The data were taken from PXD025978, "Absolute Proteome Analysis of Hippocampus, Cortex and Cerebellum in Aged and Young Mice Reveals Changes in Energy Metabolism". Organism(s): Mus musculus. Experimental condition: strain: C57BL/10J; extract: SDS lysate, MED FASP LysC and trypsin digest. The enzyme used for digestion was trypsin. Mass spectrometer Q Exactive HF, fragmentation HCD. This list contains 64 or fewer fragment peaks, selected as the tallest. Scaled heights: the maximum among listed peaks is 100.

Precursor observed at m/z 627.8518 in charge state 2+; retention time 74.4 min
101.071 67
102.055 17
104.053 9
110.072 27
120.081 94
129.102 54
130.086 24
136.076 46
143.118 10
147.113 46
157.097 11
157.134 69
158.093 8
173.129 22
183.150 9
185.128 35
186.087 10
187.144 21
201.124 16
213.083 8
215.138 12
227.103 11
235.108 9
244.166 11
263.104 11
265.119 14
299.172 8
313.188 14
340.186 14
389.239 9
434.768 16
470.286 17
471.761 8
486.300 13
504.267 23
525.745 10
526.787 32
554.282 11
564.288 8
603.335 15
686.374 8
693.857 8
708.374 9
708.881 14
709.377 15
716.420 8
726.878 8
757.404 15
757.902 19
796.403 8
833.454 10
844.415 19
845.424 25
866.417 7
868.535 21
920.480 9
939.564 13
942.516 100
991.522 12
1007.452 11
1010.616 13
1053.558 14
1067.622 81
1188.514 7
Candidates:
- AIQPELVDLEK (high, 99%)
Calculated monoisotopic mass: 1253.6867 Da
Error: +1.9 ppm
Intensity explained: 41%
Bond coverage: 7 of 10
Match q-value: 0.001
Residues the ladder does not order: A1-I2, P4-E5, L9-E10
Labelled peaks: [(147.113, "y1"), (389.239, "y3"), (504.267, "y4"), (603.335, "y5"), (716.420, "y6"), (942.516, "y8"), (471.761, "y8 2+"), (185.128, "b2"), (313.188, "b3"), (129.102, "y1-H2O"), (130.086, "y1-NH3"), (526.787, "y9-H2O 2+"), (157.134, "a2"), (340.186, "int PEL"), (554.282, "int PELVD"), (101.071, "immonium Q"), (102.055, "immonium E")]